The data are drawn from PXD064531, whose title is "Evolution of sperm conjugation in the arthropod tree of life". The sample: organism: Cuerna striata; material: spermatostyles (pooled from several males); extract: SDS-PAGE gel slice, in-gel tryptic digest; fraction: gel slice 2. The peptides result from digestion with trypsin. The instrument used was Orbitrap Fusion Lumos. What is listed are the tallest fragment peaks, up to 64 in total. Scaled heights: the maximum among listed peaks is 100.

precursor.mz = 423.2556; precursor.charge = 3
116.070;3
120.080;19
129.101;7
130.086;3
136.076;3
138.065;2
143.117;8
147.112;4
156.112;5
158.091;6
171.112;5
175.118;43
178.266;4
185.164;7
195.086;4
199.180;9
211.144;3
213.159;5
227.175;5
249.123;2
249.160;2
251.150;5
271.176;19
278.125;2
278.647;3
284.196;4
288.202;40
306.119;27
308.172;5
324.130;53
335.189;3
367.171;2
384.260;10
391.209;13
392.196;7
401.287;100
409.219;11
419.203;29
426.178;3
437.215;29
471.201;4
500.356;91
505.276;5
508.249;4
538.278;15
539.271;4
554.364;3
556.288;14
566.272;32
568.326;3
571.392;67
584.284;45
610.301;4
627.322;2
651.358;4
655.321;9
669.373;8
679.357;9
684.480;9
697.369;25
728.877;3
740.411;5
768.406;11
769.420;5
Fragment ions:
| m/z | ion |
|---|---|
| 120.080 | immonium F |
| 143.117 | internal-AV-CO |
| 158.091 | y1-NH3 |
| 171.112 | internal-AV |
| 175.118 | y1 |
| 185.164 | internal-VL-CO |
| 195.086 | internal-GH |
| 199.180 | internal-LL-CO |
| 213.159 | internal-VL |
| 227.175 | internal-LL |
| 251.150 | internal-HI |
| 271.176 | y2-NH3 |
| 284.196 | internal-LAV |
| 288.202 | y2 |
| 306.119 | b3-H2O |
| 308.172 | internal-GHI |
| 324.130 | b3 |
| 384.260 | y3-NH3 |
| 401.287 | y3 |
| 409.219 | a4 |
| 419.203 | b4-H2O |
| 437.215 | b4 |
| 500.356 | y4 |
| 554.364 | y5-NH3 |
| 556.288 | a5 |
| 566.272 | b5-H2O |
| 571.392 | y5 |
| 584.284 | b5 |
| 669.373 | a6 |
| 679.357 | b6-H2O |
| 684.480 | y6 |
| 697.369 | b6 |
| 740.411 | a7 |
| 768.406 | b7 |
Peptide: EGHIFLAVLLR
Conf.: near certain
Modifications: none | Molecular formula: C60H98N16O14 | Calculated mass: 1266.7448 Da | Error: +0.1 ppm | Share of listed intensity explained: 85% | Bonds covered: 8 of 10 | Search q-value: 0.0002 | Protein: PLAT domain-containing protein (g.19233, A0A1B6GEY0)